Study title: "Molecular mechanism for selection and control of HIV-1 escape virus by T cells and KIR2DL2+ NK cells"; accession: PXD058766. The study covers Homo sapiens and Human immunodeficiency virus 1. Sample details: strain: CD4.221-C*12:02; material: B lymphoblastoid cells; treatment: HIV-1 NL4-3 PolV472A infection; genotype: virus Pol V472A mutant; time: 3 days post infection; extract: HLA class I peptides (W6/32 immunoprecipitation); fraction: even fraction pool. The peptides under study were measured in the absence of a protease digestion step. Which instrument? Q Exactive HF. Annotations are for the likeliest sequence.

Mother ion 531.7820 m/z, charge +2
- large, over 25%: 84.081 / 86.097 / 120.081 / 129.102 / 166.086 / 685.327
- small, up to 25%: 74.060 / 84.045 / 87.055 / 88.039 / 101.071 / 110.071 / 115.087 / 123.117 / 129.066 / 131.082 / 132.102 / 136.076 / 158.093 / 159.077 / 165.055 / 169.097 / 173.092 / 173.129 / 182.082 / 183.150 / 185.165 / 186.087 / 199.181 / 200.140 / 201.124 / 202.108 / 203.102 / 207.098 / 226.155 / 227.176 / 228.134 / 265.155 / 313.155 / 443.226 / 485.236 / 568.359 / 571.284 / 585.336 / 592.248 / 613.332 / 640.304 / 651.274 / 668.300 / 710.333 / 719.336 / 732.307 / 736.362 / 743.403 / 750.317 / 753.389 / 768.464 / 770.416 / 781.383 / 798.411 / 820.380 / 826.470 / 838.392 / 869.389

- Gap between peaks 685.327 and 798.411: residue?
  The residue mass of leucine or isoleucine (L/I) is 113.084, which matches the gap of 113.084.

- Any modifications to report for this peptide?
  No, none to report.

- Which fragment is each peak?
    84.05 imm(E-H2O)
  84.08 imm(K-NH3)
  86.10 imm(L/I)
  87.06 a1
  101.07 imm(Q)
  120.08 imm(F)
  158.09 a2
  166.09 y1
  186.09 b2
  200.14 int. AK
  228.13 int. NI
  265.16 y2
  443.23 b4
  485.24 int. EQNI
  571.28 b5
  668.30 b6-NH3
  685.33 b6
  770.42 a7
  781.38 b7-NH3
  798.41 b7

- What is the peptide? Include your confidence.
    NAKEQNIVF - high